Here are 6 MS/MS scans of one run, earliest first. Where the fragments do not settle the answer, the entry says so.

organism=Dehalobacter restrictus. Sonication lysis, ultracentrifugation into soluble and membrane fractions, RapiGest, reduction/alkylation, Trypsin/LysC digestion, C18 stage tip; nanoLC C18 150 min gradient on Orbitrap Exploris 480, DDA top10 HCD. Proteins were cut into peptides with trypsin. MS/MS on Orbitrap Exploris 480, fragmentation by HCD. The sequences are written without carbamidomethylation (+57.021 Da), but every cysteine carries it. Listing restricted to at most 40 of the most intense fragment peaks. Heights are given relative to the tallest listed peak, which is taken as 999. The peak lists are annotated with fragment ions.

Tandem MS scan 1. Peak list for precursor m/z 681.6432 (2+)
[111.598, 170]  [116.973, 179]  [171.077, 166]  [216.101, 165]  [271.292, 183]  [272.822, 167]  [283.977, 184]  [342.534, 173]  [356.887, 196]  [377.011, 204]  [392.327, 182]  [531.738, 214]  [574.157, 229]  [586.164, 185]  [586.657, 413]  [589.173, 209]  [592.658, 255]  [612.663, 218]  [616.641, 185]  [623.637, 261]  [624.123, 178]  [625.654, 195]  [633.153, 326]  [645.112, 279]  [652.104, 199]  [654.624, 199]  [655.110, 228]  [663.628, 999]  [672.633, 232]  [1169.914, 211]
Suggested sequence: none found
Measured neutral mass: 1361.272 Da

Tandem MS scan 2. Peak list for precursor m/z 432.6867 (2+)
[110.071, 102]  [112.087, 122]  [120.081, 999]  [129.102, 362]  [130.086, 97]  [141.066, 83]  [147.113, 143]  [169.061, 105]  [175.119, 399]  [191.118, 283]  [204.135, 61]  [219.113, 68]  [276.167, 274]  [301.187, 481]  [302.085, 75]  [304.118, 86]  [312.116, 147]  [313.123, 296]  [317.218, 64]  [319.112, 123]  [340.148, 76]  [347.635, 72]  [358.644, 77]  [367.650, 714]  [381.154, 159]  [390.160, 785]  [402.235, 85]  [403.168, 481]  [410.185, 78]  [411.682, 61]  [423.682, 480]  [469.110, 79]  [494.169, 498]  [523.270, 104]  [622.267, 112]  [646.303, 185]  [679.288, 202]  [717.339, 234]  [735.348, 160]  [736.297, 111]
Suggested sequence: not identified
Measured neutral mass: 863.359 Da

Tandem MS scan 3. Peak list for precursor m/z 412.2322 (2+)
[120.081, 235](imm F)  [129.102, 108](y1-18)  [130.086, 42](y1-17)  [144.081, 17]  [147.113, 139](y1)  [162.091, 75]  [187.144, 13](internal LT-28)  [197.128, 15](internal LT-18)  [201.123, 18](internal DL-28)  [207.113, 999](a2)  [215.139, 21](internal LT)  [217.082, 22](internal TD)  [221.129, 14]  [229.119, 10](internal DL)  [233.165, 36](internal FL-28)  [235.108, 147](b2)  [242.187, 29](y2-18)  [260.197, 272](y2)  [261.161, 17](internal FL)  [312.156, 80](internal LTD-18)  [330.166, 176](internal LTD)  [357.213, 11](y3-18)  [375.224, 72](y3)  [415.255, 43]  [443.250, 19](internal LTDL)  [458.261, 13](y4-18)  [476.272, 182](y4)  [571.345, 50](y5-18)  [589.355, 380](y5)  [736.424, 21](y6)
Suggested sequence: SFLTDLK, probability 0.99
Molecular formula: C38H62N8O12
Monoisotopic mass: 822.4487 Da
Measured neutral mass: 822.450 Da

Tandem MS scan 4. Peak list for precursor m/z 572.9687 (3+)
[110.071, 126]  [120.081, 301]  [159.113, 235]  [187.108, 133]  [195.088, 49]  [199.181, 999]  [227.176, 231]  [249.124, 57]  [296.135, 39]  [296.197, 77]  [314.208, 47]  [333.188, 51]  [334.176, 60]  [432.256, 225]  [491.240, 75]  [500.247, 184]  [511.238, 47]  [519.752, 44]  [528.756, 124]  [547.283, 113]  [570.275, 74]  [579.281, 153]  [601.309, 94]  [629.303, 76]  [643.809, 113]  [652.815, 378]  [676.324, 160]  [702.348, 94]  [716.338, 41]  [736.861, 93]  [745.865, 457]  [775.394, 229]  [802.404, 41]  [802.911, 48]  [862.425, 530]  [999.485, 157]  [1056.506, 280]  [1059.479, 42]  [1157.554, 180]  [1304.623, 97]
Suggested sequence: no peptide assigned
Measured neutral mass: 1715.884 Da

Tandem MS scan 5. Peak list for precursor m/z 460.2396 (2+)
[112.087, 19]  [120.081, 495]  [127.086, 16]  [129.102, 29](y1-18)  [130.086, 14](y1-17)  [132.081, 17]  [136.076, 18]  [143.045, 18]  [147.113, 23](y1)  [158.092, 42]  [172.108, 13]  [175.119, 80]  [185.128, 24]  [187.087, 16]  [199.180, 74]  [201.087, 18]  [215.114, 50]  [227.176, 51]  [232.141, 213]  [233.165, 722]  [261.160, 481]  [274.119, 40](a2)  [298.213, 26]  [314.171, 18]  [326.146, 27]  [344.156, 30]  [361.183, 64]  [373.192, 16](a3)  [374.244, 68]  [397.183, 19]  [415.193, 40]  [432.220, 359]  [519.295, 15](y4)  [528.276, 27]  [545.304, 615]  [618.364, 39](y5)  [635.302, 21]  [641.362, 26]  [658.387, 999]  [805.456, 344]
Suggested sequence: DWVCLVK, probability 0.55
Measured neutral mass: 918.465 Da

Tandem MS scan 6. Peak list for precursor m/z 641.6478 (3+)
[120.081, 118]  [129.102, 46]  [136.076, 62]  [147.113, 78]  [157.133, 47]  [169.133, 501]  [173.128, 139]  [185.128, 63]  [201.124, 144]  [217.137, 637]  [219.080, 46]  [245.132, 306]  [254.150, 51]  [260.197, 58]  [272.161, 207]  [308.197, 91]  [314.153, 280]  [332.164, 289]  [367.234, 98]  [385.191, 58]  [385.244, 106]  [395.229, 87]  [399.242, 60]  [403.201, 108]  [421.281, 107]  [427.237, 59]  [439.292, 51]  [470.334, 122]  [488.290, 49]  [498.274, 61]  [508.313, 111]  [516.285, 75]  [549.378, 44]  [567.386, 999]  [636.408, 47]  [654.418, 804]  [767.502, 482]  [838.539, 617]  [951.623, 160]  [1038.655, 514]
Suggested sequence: unassigned
Measured neutral mass: 1921.922 Da
Some peaks fit a peptide that may have been co-isolated: LMSLAISPPIIK (2+), giving y1 147.113, b2 245.132, y2 260.197, b3 332.164, y4 470.334, b5 516.285, y5 567.386, y6 654.418, y7 767.502, y8 838.539, y9 951.623, y10 1038.655